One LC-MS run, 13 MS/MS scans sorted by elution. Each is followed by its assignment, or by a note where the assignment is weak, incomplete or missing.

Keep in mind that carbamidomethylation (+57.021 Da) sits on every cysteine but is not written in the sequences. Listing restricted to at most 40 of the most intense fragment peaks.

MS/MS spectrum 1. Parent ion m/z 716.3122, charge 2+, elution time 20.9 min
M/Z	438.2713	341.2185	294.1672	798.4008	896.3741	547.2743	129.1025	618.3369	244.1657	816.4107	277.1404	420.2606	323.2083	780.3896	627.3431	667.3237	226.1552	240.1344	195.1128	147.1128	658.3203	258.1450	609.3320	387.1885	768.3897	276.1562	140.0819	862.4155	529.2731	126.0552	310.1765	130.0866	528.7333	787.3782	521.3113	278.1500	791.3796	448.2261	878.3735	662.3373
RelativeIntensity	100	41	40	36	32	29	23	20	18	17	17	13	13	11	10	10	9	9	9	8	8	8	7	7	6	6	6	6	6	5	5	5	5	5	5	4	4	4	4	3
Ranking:
* HRPSS(+79.97)PAT(+79.97)PPPK (leaning)
* HRPS(+79.97)SPAT(+79.97)PPPK (doubtful)
The fragments leave the site open.
Protein match: Serine/arginine repetitive matrix protein 1 (Srrm1, Q52KI8)
Position in protein: 397-408
Ion assignments under the best match:
y1-H2O: 129.10
y1-NH3: 130.09
y1: 147.11
PP internal: 195.11
y2-H2O: 226.16
y2: 244.17
b2-H2O: 276.16
b2-NH3: 277.14
b2: 294.17
y3-H2O: 323.21
y3: 341.22
y4-H2O: 420.26
y4: 438.27
y5-H3PO4: 521.31
b5-H3PO4: 547.27
prec-H3PO4²⁺: 667.32
y7: 787.38
b8-H3PO4: 896.37

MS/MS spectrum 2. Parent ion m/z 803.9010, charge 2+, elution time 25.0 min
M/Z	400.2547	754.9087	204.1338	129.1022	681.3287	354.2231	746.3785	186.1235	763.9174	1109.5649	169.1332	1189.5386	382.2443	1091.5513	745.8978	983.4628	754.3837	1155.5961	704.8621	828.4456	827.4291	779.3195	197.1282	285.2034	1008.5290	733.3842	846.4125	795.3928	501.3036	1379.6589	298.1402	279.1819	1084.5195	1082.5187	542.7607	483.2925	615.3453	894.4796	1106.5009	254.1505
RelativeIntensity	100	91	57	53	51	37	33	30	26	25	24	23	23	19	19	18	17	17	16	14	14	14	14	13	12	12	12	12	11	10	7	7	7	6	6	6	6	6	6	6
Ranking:
* KRS(+79.97)PTENVNTPVGK (confident)
Chemical formula: C64H112N21O25P
Protein match: MAP kinase-activating death domain protein (Madd, Q80U28)
Position in protein: 1056-1069
Ion assignments:
y1-H2O: 129.10
PV-CO internal: 169.13
y2-H2O: 186.12
PV internal: 197.13
y2: 204.13
PVG internal: 254.15
b2: 285.20
b3-H3PO4: 354.22
y4-H2O: 382.24
y4: 400.25
y5-H2O: 483.29
y5: 501.30
y6: 615.35
prec-H3PO4²⁺: 754.91
prec-NH3²⁺: 795.39
y8: 828.45
b8-H3PO4: 894.48
b9-H3PO4: 1008.53
b9: 1106.50
b10-H3PO4: 1109.56
y11: 1155.60
b10-H2O: 1189.54

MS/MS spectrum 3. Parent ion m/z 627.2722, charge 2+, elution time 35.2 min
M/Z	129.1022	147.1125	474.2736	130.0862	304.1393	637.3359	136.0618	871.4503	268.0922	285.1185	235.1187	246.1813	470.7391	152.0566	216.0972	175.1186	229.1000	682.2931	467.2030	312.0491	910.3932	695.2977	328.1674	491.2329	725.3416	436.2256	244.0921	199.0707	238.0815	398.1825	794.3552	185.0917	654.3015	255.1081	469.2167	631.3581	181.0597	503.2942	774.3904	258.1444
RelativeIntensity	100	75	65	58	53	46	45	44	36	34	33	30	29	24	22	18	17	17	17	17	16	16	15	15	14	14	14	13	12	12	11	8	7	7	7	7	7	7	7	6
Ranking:
* SQS(+79.97)PHYPMVK (confident)
Chemical formula: C52H81N14O18PS
Protein match: Smad nuclear-interacting protein 1 (Snip1, Q8BIZ6)
Position in protein: 89-98
Ion assignments:
y1-H2O: 129.10
y1-NH3: 130.09
y1: 147.11
b2-NH3: 199.07
b2: 216.10
PM internal: 229.10
PH internal: 235.12
y2: 246.18
b3-H3PO4: 285.12
PMV internal: 328.17
PHY internal: 398.18
y7²⁺: 436.23
y8-H3PO4²⁺: 470.74
y4: 474.27
YPMV internal: 491.23
y5: 637.34
b6-H3PO4: 682.29
PHYPMV internal: 725.34
y6: 774.39
y7: 871.45
b8-H3PO4: 910.39

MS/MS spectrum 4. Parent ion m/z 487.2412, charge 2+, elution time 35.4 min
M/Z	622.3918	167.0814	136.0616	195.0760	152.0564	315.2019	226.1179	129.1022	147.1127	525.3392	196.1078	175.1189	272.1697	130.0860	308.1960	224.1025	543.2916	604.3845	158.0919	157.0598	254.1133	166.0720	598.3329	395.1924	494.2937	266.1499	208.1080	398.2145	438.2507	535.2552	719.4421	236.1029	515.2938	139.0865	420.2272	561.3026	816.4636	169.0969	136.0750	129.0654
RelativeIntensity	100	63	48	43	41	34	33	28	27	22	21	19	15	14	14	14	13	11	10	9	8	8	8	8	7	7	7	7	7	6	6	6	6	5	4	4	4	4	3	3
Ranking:
* SS(+79.97)PPPLPAK (fairly confident)
* S(+79.97)SPPPLPAK (doubtful)
The fragments leave the site open.
Chemical formula: C41H69N10O15P
Protein match: Pleckstrin homology-like domain family B member 1 (Phldb1, Q6PDH0)
Position in protein: 950-958
Ion assignments under the best match:
y1-H2O: 129.10
y1-NH3: 130.09
y1: 147.11
b2-H3PO4: 157.06
b3-H3PO4: 254.11
PPL internal: 308.20
y3: 315.20
prec-H3PO4²⁺: 438.25
y5: 525.34
b6-H3PO4: 561.30
y6: 622.39
y7: 719.44

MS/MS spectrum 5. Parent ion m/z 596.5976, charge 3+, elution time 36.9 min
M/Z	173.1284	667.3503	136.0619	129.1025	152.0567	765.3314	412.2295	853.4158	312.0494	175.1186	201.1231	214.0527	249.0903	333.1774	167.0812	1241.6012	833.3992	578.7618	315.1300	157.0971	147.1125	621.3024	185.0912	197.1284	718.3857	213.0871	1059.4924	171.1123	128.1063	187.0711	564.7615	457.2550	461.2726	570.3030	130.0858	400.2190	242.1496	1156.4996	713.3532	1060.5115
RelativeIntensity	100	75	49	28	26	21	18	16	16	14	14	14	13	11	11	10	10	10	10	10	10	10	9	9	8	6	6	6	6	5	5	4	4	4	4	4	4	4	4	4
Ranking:
* TVTM(+15.99)IS(+79.97)PEDEQKGEK (confident)
Chemical formula: C70H119N18O32PS
Ion assignments:
y1-H2O: 129.10
y1-NH3: 130.09
y1: 147.11
a2: 173.13
b2: 201.12
y3: 333.18
y4: 461.27
y10-H3PO4²⁺: 564.76
y11-H3PO4²⁺: 621.30
y7: 833.40
y9: 1059.49
y11-H3PO4: 1241.60

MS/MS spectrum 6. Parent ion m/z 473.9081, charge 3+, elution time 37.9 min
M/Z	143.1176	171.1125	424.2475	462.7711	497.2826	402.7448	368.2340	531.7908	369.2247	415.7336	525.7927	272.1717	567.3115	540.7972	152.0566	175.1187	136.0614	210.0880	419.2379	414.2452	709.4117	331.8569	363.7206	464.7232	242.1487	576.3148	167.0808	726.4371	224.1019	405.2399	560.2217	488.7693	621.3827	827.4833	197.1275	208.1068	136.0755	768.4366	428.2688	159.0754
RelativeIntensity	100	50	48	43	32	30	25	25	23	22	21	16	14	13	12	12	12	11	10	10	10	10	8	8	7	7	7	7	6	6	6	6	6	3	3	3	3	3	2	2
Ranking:
* GLASS(+79.97)PTGGALRPR (confident)
Chemical formula: C56H99N20O21P
Protein match: Proline-rich transmembrane protein 3 (Prrt3, Q6PE13)
Position in protein: 829-842
Ion assignments:
a2: 143.12
AS internal: 159.08
b2: 171.11
y1: 175.12
b3: 242.15
y2: 272.17
y7²⁺: 363.72
y8-H2O²⁺: 405.24
y8²⁺: 414.25
y3: 428.27
y9²⁺: 462.77
y10-H3PO4²⁺: 497.28
b12-H3PO4²⁺: 525.79
y11-H3PO4²⁺: 540.80
y12-H3PO4²⁺: 576.31
y7-NH3: 709.41
y7: 726.44
y8: 827.48

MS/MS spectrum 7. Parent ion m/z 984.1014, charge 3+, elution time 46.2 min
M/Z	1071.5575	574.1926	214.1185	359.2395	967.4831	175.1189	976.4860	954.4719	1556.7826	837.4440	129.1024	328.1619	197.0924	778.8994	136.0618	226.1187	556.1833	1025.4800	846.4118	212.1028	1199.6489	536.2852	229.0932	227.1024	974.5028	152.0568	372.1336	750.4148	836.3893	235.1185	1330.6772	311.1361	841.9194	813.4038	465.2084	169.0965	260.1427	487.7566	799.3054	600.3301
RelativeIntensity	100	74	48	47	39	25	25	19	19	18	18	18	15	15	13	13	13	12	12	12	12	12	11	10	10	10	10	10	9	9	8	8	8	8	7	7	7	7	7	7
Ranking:
* VNNPGGCSDPQTS(+79.97)PEMKPHSYLDAIR (confident)
Chemical formula: C120H189N36O45PS2
Protein match: E3 ubiquitin-protein ligase makorin-2 (Mkrn2, Q9ERV1)
Position in protein: 127-152
Ion assignments:
y1: 175.12
b2-NH3: 197.09
NP internal: 212.10
b2: 214.12
PQ internal: 226.12
PE internal: 227.10
NN internal: 229.09
PH internal: 235.12
MK internal: 260.14
b3-NH3: 311.14
b3: 328.16
y3: 359.24
PGGC internal: 372.13
b5-NH3: 465.21
y8²⁺: 487.76
y9²⁺: 536.29
PGGCSD internal: 574.19
y10²⁺: 600.33
y6: 750.41
y13²⁺: 778.90
y14-H3PO4²⁺: 813.40
y7: 837.44
y8: 974.50
y17-H3PO4²⁺: 976.49
y17²⁺: 1025.48
y9: 1071.56
y10: 1199.65
y13: 1556.78

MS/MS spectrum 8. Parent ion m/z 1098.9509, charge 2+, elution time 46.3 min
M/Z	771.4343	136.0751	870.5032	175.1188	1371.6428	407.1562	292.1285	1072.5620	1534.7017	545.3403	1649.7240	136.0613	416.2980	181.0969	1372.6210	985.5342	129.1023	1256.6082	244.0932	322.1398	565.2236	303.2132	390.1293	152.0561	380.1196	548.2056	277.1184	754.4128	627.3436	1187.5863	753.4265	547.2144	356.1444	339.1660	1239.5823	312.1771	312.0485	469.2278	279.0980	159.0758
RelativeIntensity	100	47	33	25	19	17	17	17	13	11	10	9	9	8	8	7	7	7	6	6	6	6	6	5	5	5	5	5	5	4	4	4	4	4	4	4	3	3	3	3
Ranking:
* SAYQDYDS(+79.97)DSDVPEELKR (confident)
Chemical formula: C89H134N23O40P
Protein match: Syndetin (Vps50, Q8CI71)
Position in protein: 552-569
Ion assignments:
immonium Y: 136.08
b2: 159.08
y1: 175.12
QD internal: 244.09
DY internal: 279.10
YQ internal: 292.13
y2: 303.21
b3: 322.14
PEE internal: 356.14
YQD internal: 407.16
y3: 416.30
PEEL internal: 469.23
y4: 545.34
b5-H2O: 547.21
b5: 565.22
y6-H2O: 753.43
y6-NH3: 754.41
y6: 771.43
y7: 870.50
y8: 985.53
y9: 1072.56
y10: 1187.59
y11-H3PO4: 1256.61
y12-H3PO4: 1371.64
y13-H3PO4: 1534.70
y14-H3PO4: 1649.72

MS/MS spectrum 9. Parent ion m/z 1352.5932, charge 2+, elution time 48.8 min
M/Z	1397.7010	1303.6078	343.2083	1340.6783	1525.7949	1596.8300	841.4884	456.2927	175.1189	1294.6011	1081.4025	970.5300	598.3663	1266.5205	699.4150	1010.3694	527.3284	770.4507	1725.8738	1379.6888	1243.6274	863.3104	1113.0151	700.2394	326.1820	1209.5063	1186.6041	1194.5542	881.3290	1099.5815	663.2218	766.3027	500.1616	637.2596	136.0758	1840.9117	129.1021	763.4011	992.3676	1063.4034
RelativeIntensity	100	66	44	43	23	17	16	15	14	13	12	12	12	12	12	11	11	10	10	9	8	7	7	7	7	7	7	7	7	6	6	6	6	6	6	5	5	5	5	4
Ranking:
* AFYGS(+79.97)EEDEAKGPGSEEAATAALPAR (confident)
Chemical formula: C112H171N30O46P
Protein match: AP-3 complex subunit beta-2 (Ap3b2, Q9JME5)
Position in protein: 268-293
Ion assignments:
immonium Y: 136.08
y1: 175.12
y3-NH3: 326.18
y3: 343.21
y4: 456.29
y5: 527.33
y6: 598.37
b6-H3PO4: 637.26
y7: 699.42
y16²⁺: 763.40
b7-H3PO4: 766.30
y8: 770.45
y9: 841.49
b8-H3PO4: 881.33
y10: 970.53
b9-H3PO4: 1010.37
b10-H3PO4: 1081.40
y11: 1099.58
y23-H3PO4²⁺: 1113.02
y12: 1186.60
y24-H3PO4²⁺: 1194.55
b11-H3PO4: 1209.51
y13: 1243.63
b12-H3PO4: 1266.52
prec-H3PO4²⁺: 1303.61
y14: 1340.68
y15-H2O: 1379.69
y15: 1397.70
y16: 1525.79
y17: 1596.83
y18: 1725.87
y19: 1840.91

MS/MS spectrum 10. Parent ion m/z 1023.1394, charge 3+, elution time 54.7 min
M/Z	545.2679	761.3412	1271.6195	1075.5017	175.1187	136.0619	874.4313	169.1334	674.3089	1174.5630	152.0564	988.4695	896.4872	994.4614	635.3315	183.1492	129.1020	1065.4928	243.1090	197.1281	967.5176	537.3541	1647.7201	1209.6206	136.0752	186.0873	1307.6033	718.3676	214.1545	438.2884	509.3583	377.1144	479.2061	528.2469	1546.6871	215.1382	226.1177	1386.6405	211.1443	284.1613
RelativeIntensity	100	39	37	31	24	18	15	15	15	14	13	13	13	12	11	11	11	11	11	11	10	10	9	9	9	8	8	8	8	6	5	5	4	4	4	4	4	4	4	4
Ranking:
* RVS(+79.97)LVTEEAGGQITCDPVSNLSEPSADR (confident)
Chemical formula: C122H204N37O51PS
Ion assignments:
PV-CO internal: 169.13
y1: 175.12
GQ internal: 186.09
PV internal: 197.13
IT internal: 215.14
GGQ internal: 243.11
PVS internal: 284.16
TCD internal: 377.11
b4-H3PO4: 438.29
y5-NH3: 528.25
b5-H3PO4: 537.35
y5: 545.27
b5: 635.33
y6: 674.31
b6-H2O: 718.37
y7: 761.34
y8: 874.43
b8-H3PO4: 896.49
b9-H3PO4: 967.52
y9: 988.47
b8: 994.46
b9: 1065.49
y10: 1075.50
y11: 1174.56
b12-H3PO4: 1209.62
y12: 1271.62
b12: 1307.60
y13: 1386.64
y14: 1546.69
y15: 1647.72

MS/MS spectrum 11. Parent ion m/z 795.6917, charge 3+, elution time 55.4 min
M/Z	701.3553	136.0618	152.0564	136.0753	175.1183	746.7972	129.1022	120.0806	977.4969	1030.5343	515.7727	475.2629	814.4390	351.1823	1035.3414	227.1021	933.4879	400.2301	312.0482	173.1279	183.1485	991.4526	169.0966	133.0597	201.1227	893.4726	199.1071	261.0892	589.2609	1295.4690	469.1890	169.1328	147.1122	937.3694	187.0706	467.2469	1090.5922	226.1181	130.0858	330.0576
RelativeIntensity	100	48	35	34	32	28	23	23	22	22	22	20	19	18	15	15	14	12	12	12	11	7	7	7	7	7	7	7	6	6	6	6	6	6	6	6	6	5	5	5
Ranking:
* HS(+79.97)SATESADSIEIYIPEAQTR (doubtful)
* HSSATES(+79.97)ADSIEIYIPEAQTR (doubtful)
* HSS(+79.97)ATESADSIEIYIPEAQTR (doubtful)
* HSSAT(+79.97)ESADSIEIYIPEAQTR (doubtful)
The fragments leave the site open.
Protein match: Disks large-associated protein 3 (Dlgap3, Q6PFD5)
Position in protein: 956-976
Ion assignments under the best match:
immonium Y: 136.08
SI-CO internal: 173.13
y1: 175.12
AD internal: 187.07
PE-CO internal: 199.11
SI internal: 201.12
PE internal: 227.10
y6²⁺: 351.18
y4: 475.26
y6: 701.36
y7: 814.44
y8: 977.50
b10-H2O: 1035.34
y9: 1090.59
b12: 1295.47

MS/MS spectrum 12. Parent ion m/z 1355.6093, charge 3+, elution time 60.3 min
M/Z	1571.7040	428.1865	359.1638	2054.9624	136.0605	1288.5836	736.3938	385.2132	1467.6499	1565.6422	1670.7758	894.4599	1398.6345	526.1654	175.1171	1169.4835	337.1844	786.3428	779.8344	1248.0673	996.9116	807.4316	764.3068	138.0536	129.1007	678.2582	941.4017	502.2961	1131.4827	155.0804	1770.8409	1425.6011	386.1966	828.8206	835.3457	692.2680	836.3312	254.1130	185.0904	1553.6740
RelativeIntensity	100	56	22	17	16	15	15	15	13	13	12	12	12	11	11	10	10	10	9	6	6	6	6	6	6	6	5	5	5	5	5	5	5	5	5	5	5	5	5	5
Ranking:
* SRDS(+79.97)PTGSSGSFHLCPGVTPSSIVPGESCFSASFVQQK (fairly confident)
Chemical formula: C170H263N48O62PS2
Protein match: Serine/arginine repetitive matrix protein 2 (Srrm2, Q8BTI8)
Position in protein: 990-1027
Ion assignments:
y1-H2O: 129.10
PG internal: 155.08
PS internal: 185.09
b3: 359.16
y3-NH3: 386.20
b4-H3PO4: 428.19
y4: 502.30
b4: 526.17
b13²⁺: 692.27
y6: 736.39
b15-H3PO4²⁺: 779.83
y7: 807.43
b15²⁺: 828.82
y8: 894.46
b19-H2O²⁺: 996.91
y11: 1288.58
b14-H3PO4: 1398.63
y14-H2O: 1553.67
y14: 1571.70
y15: 1670.78
y19: 2054.96

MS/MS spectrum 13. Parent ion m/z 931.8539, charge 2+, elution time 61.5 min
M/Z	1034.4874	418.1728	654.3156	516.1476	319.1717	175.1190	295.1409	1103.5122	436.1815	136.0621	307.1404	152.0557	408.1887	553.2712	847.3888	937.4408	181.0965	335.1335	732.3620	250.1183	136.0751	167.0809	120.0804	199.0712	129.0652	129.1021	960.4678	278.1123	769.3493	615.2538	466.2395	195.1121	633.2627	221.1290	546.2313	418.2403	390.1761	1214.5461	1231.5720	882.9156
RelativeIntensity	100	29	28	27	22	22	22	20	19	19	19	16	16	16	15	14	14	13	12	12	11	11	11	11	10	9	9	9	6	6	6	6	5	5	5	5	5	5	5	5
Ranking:
* (-17.03)-QGS(+79.97)PTQS(+79.97)PPADTSFGSR (fairly confident)
* (-17.03)-QGSPT(+79.97)QS(+79.97)PPADTSFGSR (doubtful)
The fragments leave the site open.
Chemical formula: C71H109N21O34P2
Protein match: Regulating synaptic membrane exocytosis protein 1 (Rims1, Q99NE5)
Position in protein: 1021-1037
Ion assignments under the best match:
immonium F: 120.08
y1: 175.12
PP internal: 195.11
y3: 319.17
b4-H3PO4: 335.13
b5-H3PO4: 436.18
y4: 466.24
b5-H2O: 516.15
y5: 553.27
y6: 654.32
y7: 769.35
y9: 937.44
y10: 1034.49
y11-H3PO4: 1103.51
y12-H3PO4: 1231.57

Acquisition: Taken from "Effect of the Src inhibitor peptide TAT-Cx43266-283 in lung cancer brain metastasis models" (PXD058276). Sample species: Mus musculus. Sample details: extract: phosphopeptides (titanium dioxide enrichment). Digested with trypsin. Spectra were acquired on Q Exactive.